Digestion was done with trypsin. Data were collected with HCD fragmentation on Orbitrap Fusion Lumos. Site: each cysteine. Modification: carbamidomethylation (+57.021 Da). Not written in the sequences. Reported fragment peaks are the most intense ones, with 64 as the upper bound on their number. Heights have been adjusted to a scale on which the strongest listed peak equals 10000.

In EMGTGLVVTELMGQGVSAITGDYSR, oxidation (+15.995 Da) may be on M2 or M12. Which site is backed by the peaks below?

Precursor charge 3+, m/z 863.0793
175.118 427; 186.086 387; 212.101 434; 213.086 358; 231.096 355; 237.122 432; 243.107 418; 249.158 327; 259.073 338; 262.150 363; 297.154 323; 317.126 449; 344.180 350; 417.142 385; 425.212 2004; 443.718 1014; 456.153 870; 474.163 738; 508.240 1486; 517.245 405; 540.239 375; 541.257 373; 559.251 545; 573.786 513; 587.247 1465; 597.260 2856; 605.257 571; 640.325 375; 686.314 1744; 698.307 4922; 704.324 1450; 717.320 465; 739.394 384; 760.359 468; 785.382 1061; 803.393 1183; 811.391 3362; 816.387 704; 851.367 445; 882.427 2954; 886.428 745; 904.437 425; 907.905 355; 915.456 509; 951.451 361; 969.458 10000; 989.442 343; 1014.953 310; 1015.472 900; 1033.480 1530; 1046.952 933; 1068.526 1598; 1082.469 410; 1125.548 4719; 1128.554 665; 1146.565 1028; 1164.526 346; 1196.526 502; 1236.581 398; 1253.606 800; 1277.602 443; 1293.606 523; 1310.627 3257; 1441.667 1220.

Ion evidence (b7 at 704.324, b10 at 1033.480 and y14 at 1441.667) fits M2, not M12. Modified at M2: EM(+15.99)GTGLVVTELMGQGVSAITGDYSR.

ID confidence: 0.99
Fragment ions:
175.12  y1
186.09  int. GQ
213.09  b2-64
231.10  int. TE
243.11  int. GQG
259.07  b2-18
262.15  y2
317.13  int. MGQ
344.18  int. TEL
417.14  b4-18
425.21  y3
474.16  b5-18
540.24  y4
541.26  b6-64
587.25  b6-18
597.26  y5
605.26  b6
640.33  b7-64
686.31  b7-18
698.31  y6
704.32  b7
739.39  b8-64
785.38  b8-18
803.39  b8
811.39  y7
882.43  y8
886.43  b9-18
904.44  b9
951.45  y9-18
969.46  y9
1015.47  b10-18
1033.48  b10
1068.53  y10
1125.55  y11
1128.55  b11-18
1146.57  b11
1236.58  y12-17
1253.61  y12
1277.60  b12
1293.61  y13-17
1310.63  y13
1441.67  y14